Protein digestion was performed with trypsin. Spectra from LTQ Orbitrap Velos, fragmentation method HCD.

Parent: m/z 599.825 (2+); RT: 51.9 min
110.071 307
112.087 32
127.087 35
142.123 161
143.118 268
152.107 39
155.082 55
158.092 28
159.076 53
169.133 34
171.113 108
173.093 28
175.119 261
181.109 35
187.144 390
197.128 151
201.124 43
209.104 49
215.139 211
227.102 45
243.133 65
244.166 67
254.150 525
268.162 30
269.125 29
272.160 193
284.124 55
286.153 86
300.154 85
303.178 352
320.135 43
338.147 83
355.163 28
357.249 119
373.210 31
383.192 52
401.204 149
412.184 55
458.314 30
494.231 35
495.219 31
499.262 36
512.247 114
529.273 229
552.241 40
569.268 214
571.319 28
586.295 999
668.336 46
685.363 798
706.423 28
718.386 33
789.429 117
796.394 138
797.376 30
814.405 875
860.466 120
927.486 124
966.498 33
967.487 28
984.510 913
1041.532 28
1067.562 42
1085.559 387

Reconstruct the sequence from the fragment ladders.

A precursor at m/z 599.825 with charge 2+ means a neutral mass of 1197.635 Da.

y series (read from the C-terminus; start 19.018, water plus a proton):
y1 175.119: +156.101 = R
y2 303.178: +128.059 = Q
y4 529.273: +226.095 = a gap that fits E + P (order open)
y5 586.295: +57.022 = G
y6 685.363: +99.068 = V
y7 814.405: +129.042 = E
y8 927.486: +113.081 = L/I
y9 984.510: +57.024 = G
y10 1085.559: +101.049 = T
From the last y ion to the whole peptide (MH+): 113.08 = L/I

b ions: N-terminus first, starting mass one proton (1.007):
b2 215.139: +214.132 = a gap that fits L/I + T (order open)
b3 272.160: +57.021 = G

From these steps alone: LTGLEVG<gap 226.095>QR. Read L as L or I.

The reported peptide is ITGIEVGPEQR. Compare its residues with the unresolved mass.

- PE: calculated 226.095, observed 226.095
Calculated mass 1197.635 Da; observed 1197.635 Da.

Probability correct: 0.99
Labelled peaks: [(112.087, "immonium R-NH3"), (127.087, "internal GP-CO"), (143.118, "internal GI-CO"), (155.082, "internal GP"), (158.092, "y1-NH3"), (159.076, "internal TG"), (171.113, "internal GI"), (175.119, "y1"), (187.144, "a2"), (197.128, "b2-H2O"), (215.139, "b2"), (227.102, "internal PE"), (243.133, "internal IE"), (244.166, "a3"), (254.150, "b3-H2O"), (272.160, "b3"), (284.124, "internal GPE"), (286.153, "y2-NH3"), (300.154, "internal GIE"), (303.178, "y2"), (355.163, "internal PEQ"), (383.192, "internal EVGP"), (401.204, "internal TGIE"), (412.184, "internal GPEQ"), (512.247, "y4-NH3"), (529.273, "y4"), (569.268, "y5-NH3"), (586.295, "y5"), (668.336, "y6-NH3"), (685.363, "y6"), (796.394, "y7-H2O"), (797.376, "y7-NH3"), (814.405, "y7"), (927.486, "y8"), (966.498, "y9-H2O"), (967.487, "y9-NH3"), (984.510, "y9"), (1085.559, "y10")]